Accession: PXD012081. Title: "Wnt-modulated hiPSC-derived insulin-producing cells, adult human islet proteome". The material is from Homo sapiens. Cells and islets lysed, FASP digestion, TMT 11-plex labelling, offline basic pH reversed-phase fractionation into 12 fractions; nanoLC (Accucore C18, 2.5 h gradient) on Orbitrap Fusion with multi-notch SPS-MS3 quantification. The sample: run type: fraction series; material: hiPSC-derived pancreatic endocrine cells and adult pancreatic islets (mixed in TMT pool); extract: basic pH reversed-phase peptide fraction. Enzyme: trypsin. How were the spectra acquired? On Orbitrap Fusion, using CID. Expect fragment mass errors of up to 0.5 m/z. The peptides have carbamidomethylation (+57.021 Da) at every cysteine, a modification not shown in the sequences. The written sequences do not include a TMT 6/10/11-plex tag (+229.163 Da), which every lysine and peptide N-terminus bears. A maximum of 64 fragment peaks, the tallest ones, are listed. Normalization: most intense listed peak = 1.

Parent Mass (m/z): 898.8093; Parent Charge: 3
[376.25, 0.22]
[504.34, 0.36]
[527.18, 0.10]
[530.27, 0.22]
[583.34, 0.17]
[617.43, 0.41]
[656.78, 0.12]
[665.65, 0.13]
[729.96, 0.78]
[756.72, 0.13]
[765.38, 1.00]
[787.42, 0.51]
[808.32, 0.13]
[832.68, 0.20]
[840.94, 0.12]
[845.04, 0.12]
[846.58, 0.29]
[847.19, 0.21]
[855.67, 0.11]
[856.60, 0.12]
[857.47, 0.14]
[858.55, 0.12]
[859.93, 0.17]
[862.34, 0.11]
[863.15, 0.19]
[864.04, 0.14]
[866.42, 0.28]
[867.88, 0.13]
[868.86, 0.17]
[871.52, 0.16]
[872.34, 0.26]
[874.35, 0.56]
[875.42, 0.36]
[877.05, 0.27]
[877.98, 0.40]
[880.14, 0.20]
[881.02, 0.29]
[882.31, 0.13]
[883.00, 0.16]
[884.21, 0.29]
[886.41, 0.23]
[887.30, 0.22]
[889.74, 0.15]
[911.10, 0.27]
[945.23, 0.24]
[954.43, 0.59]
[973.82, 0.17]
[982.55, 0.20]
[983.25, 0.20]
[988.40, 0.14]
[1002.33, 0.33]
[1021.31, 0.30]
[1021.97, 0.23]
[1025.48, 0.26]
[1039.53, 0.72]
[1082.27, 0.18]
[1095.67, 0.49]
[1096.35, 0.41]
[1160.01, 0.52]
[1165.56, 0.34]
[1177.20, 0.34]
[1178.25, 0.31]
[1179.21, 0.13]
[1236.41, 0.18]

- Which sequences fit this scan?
  VHVGGCDQTFQAYQSGLLQK
Chance of being right: 99%
Competing matches: none

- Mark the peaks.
  b12++: 765.38
b11++: 729.96
b17++: 1039.53
b7 or b15++: 954.43
y6: 874.35
b19++: 1160.01
y5: 787.42
b18++: 1096.35
y3: 617.43
y2: 504.34
y6 M+1: 875.42
y8: 1165.56
y7: 1002.33
b14++: 911.10
y1: 376.25
b13++: 847.19
b16++: 983.25
b8: 1082.27
y8++ or b9-H2O++: 583.34
y6-NH3: 857.47
b10++: 665.65
b10-H2O++: 656.78

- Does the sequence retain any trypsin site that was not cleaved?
  The peptide contains none.

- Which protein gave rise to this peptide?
  Thioredoxin reductase 3 (TXNRD3, Q86VQ6), residues 128 to 147.

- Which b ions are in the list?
  b8, b10, b11, b12, b13, b14, b16, b17, b18 and b19.

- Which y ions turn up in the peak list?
  y1, y2, y3, y5, y6, y7 and y8.